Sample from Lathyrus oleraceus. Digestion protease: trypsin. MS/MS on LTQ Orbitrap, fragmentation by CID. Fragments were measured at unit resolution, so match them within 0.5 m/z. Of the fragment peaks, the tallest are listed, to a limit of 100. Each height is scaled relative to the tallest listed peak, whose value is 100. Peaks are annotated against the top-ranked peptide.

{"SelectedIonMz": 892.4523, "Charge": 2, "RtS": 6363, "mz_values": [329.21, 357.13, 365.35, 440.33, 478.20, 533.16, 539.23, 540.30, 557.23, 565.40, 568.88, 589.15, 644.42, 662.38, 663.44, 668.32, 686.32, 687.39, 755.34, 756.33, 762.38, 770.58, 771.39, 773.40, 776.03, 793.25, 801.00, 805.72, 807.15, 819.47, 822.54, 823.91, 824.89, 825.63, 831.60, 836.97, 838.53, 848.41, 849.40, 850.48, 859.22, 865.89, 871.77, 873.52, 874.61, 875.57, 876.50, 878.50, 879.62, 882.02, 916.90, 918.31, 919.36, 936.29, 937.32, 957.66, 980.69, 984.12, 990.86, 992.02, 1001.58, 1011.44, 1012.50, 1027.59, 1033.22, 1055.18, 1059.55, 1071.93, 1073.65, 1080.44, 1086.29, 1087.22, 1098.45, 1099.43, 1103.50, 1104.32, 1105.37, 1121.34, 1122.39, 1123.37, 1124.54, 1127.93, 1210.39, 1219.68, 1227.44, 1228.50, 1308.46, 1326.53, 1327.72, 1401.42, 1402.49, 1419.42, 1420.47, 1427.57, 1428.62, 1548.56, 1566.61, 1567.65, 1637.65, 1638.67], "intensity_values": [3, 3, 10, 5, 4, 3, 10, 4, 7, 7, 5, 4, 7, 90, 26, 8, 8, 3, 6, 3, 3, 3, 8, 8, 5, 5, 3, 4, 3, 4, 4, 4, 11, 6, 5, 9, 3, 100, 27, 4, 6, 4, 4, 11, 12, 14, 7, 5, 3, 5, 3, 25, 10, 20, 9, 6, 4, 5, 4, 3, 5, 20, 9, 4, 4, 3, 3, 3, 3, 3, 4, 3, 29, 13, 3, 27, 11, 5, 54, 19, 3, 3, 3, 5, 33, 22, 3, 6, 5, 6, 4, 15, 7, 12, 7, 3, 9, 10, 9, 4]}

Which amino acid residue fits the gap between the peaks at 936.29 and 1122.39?
A residue mass of 186.08, that of tryptophan (W), matches the observed gap of 186.10.

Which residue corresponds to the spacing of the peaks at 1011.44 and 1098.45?
Gap: 87.01 | Match: serine (S) | Residue mass: 87.03

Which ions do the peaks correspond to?
357.13: b(4)
478.20: y(4)
539.23: b(6)-18
540.30: b(6)-18 13C
557.23: b(6)
662.38: y(6)
663.44: y(6) 13C
668.32: b(7)-18
686.32: b(7)
687.39: b(7) 13C
773.40: b(8)
848.41: y(7)
849.40: y(7) 13C
918.31: b(9)-18
919.36: b(9)-18 13C
936.29: b(9)
937.32: b(9) 13C
1011.44: y(8)
1012.50: y(8) 13C
1080.44: y(9)-18
1098.45: y(9)
1099.43: y(9) 13C
1104.32: b(10)-18
1105.37: b(10)-18 13C
1122.39: b(10)
1123.37: b(10) 13C
1227.44: y(10)
1228.50: y(10) 13C
1308.46: y(11)-18
1326.53: y(11)
1327.72: y(11) 13C
1419.42: b(13)
1420.47: b(13) 13C
1427.57: y(12)
1428.62: y(12) 13C
1548.56: b(14)-18
1566.61: b(14)
1567.65: b(14) 13C
1637.65: b(15)
1638.67: b(15) 13C

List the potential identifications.
1. AADVTVESYWPSLFAK | very high

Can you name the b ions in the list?
b4, b6, b7, b8, b9, b10, b13, b14 and b15.